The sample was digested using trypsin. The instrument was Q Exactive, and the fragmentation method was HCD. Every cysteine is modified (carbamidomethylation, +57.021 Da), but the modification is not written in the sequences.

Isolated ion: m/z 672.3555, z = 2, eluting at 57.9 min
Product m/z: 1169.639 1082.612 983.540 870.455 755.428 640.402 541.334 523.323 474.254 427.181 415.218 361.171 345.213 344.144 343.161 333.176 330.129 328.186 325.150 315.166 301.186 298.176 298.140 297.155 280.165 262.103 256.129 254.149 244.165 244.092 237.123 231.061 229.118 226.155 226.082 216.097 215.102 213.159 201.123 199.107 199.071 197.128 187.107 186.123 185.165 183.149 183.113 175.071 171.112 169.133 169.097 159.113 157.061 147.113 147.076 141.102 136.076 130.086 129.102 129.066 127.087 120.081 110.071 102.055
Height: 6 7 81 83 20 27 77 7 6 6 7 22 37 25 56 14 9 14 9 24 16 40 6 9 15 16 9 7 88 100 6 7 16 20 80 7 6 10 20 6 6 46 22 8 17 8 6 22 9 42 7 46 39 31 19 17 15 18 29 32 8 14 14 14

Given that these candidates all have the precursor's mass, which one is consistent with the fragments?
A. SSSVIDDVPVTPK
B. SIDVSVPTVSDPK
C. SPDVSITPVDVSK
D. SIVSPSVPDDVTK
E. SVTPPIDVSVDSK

Result: A, SSSVIDDVPVTPK. b and y ions matched to peaks: 14 for A, 4 for B, 1 for C, 2 for D and 2 for E.

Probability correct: 0.99
Interpreted peaks:
129.102  y1-H2O
130.086  y1-NH3
147.076  a2
147.113  y1
157.061  b2-H2O
159.113  SV-CO internal
169.097  SV-H2O internal
169.133  VP-CO internal
171.112  TP-CO internal
175.071  b2
183.113  VT-H2O internal
185.165  VI-CO internal
187.107  SV internal
197.128  VP internal
199.107  TP internal
201.123  VT internal
213.159  VI internal
215.102  DV internal
226.155  y2-H2O
229.118  ID internal
231.061  DD internal
244.092  b3-H2O
244.165  y2
262.103  b3
280.165  PVT-H2O internal
298.176  PVT internal
328.186  y3-NH3
330.129  DDV internal
333.176  a4
343.161  b4-H2O
344.144  IDD internal
345.213  y3
361.171  b4
415.218  SVID internal
427.181  DDVP internal
474.254  b5
523.323  y5-H2O
541.334  y5
640.402  y6
755.428  y7
870.455  y8
983.540  y9
1082.612  y10
1169.639  y11